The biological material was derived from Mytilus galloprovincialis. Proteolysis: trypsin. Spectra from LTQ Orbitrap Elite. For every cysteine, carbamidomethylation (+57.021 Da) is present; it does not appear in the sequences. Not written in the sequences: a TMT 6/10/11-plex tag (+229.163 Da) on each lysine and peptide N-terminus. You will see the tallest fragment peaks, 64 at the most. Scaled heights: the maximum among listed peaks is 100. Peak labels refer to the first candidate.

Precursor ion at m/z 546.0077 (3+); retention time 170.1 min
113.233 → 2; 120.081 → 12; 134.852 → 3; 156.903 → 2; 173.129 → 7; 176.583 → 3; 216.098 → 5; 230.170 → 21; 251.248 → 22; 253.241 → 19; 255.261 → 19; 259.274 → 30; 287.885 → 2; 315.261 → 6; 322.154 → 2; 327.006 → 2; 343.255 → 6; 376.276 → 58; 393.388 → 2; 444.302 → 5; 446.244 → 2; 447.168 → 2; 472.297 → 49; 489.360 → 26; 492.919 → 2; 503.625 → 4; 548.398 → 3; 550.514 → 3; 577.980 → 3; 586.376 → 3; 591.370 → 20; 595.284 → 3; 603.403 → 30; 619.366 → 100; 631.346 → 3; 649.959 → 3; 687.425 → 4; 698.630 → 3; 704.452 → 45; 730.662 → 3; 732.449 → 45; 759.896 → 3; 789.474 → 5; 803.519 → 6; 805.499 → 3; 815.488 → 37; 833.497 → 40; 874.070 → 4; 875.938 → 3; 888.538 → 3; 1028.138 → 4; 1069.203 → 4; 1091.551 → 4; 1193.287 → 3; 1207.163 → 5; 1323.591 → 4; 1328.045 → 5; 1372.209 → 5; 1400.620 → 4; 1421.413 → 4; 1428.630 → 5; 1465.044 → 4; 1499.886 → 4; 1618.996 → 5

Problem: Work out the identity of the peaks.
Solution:
376.276: y1
489.360: y2
803.519: y5
343.255: b1
603.403: b3
704.452: b4
833.497: b5
815.488: b5-H2O
315.261: a1
805.499: a5
120.081: immonium F
230.170: cleaved tag

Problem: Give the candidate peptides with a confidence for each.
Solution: LIFTENSIIK (very high)

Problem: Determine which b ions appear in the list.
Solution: b1, b3, b4 and b5.

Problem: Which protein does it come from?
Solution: Uncharacterized protein (MGAL_10B012566, A0A8B6F3R6), residues 223 to 232.

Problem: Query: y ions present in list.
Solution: y1, y2 and y5.

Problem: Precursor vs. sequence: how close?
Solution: Error 0.0 ppm vs. calculated m/z 546.0077.